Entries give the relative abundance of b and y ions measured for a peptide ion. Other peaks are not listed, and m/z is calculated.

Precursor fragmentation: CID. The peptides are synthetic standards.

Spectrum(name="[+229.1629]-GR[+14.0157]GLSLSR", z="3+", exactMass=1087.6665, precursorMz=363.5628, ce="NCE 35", ions={131.579: (10, "y2^2+"), 175.119: (32, "y1"), 188.121: (2, "y3^2+"), 229.158: (23, "b2^2+"), 231.637: (3, "y4^2+"), 257.669: (14, "b3^2+"), 262.151: (21, "y2"), 287.192: (10, "b1"), 288.179: (5, "y5^2+"), 314.211: (8, "b4^2+"), 316.690: (3, "y6^2+"), 357.727: (54, "b5^2+"), 375.235: (18, "y3"), 401.748: (36, "y7^2+"), 414.269: (49, "b6^2+"), 457.308: (100, "b2"), 462.267: (66, "y4"), 514.330: (6, "b3"), 575.351: (14, "y5"), 632.373: (17, "y6"), 714.446: (3, "b5"), 827.530: (1, "b6")})

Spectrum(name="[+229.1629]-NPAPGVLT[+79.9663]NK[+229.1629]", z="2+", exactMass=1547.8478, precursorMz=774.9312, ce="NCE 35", ions={344.213: (68, "b1"), 376.276: (30, "y1"), 441.266: (11, "b2"), 442.246: (3, "y5^2+"), 470.757: (21, "y6^2+"), 490.319: (100, "y2"), 512.303: (91, "b3"), 519.283: (10, "y7^2+"), 554.802: (10, "y8^2+"), 603.328: (17, "y9^2+"), 609.356: (6, "b4"), 666.377: (9, "b5"), 671.333: (66, "y3"), 765.446: (93, "b6"), 784.417: (6, "y4"), 878.530: (19, "b7"), 883.485: (6, "y5"), 940.507: (22, "y6"), 1037.559: (59, "y7"), 1059.544: (8, "b8"), 1108.596: (20, "y8"), 1173.587: (6, "b9"), 1205.649: (46, "y9")})

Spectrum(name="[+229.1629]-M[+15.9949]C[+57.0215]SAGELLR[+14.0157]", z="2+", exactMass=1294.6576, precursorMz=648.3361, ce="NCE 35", ions={189.135: (24, "y1"), 302.219: (5, "y2"), 377.206: (18, "b1"), 380.222: (3, "y7^2+"), 415.303: (100, "y3"), 537.236: (12, "b2"), 544.345: (5, "y4"), 601.367: (18, "y5"), 624.268: (13, "b3"), 672.404: (18, "y6"), 695.305: (16, "b4"), 752.327: (7, "b5"), 759.436: (35, "y7"), 881.369: (89, "b6"), 919.467: (60, "y8"), 994.453: (48, "b7"), 1107.538: (72, "b8")})

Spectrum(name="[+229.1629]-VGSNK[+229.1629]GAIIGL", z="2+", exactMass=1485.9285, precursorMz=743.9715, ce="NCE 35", ions={329.239: (4, "b1"), 386.260: (2, "b2"), 473.292: (7, "b3"), 501.311: (5, "b6^2+"), 536.829: (27, "b7^2+"), 579.856: (14, "y10^2+"), 587.335: (3, "b4"), 593.371: (89, "b8^2+"), 649.913: (100, "b9^2+"), 678.424: (45, "b10^2+"), 900.608: (1, "y7"), 944.593: (1, "b5"), 1014.651: (2, "y8"), 1072.651: (2, "b7"), 1101.683: (1, "y9"), 1158.704: (8, "y10"), 1185.736: (2, "b8")})

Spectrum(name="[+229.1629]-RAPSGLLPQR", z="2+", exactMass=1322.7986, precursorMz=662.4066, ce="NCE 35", ions={303.178: (1, "y2"), 349.711: (3, "b5^2+"), 385.730: (20, "y7^2+"), 386.271: (42, "b1"), 400.230: (28, "y3"), 406.253: (6, "b6^2+"), 434.256: (2, "y8^2+"), 457.308: (17, "b2"), 462.795: (15, "b7^2+"), 469.775: (1, "y9^2+"), 511.321: (11, "b8^2+"), 513.314: (9, "y4"), 554.361: (4, "b3"), 575.351: (36, "b9^2+"), 626.398: (37, "y5"), 641.393: (75, "b4"), 683.420: (5, "y6"), 698.415: (5, "b5"), 770.452: (7, "y7"), 811.499: (15, "b6"), 867.505: (61, "y8"), 924.583: (76, "b7"), 938.542: (100, "y9"), 1021.636: (2, "b8"), 1149.694: (51, "b9")})